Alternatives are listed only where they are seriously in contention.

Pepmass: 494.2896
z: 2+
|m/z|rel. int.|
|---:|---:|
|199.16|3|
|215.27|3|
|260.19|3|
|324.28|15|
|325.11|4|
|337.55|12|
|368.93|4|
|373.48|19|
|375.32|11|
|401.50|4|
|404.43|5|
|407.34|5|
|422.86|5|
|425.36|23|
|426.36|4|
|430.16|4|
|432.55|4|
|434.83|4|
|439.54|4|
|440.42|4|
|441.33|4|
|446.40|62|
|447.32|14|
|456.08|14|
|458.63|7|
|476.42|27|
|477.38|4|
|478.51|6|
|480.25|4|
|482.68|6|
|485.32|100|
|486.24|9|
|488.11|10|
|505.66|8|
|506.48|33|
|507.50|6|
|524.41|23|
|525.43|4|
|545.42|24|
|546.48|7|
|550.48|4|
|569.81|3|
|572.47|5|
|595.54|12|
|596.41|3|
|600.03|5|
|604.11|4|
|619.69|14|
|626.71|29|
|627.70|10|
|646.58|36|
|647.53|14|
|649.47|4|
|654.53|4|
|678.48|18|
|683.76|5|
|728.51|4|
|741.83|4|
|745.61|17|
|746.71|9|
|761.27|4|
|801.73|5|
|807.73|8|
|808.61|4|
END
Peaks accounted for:
y3+ +DLK: 375.32
y4+ +A: 446.40
y5+ +V: 545.42
y6+ +T: 646.58
y7+ +V: 745.61
y7++: 373.48
b3-H2O+: 324.28
b4-H2O+: 425.36
b5-H2O+: 524.41
b6-H2O+: 595.54
a2+: 215.27
p-H2O++: 485.32
b4-H2O+ M+1: 426.36
y4+ M+1: 447.32
b5-H2O+ M+1: 525.43
y5+ M+1: 546.48
b6-H2O+ M+1: 596.41
y6+ M+1: 647.53
y7+ M+1: 746.71
Best candidate: EIVTVADLK
Chance of being right: 99%
Molecular formula: C44H78N10O15; Calculated mass: 986.5648 Da; Mass error: -0.2 ppm; Bonds covered: 5 of 8; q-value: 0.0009

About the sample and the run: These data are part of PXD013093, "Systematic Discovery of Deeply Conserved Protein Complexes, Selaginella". The sample was taken from Selaginella moellendorffii. Recorded for this sample: run type: fraction series; material: green tissue; extract: native protein extract, size exclusion chromatography; fraction: SEC fraction 03. Cleavage enzyme: trypsin. The spectra were recorded on Orbitrap Fusion Lumos. Fragments were measured at unit resolution, so match them within 0.5 m/z.